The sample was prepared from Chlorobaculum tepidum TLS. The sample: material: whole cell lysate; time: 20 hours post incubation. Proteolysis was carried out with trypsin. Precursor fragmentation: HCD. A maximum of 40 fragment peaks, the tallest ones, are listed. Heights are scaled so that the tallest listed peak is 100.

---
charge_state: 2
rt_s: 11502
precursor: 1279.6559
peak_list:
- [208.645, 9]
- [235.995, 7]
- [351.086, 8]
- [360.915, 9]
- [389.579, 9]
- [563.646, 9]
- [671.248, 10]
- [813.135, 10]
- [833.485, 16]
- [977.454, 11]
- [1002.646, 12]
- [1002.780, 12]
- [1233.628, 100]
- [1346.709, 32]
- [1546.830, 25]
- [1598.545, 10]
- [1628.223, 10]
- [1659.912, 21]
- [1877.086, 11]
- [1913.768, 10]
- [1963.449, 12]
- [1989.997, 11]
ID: GLDGVQAEELSILPGMDEIFGLVR
Estimated confidence: 0.60
Measured neutral mass: 2557.297 Da
Assignments: 833.49: y7, 1233.63: y11, 1346.71: y12, 1546.83: y14, 1659.91: y15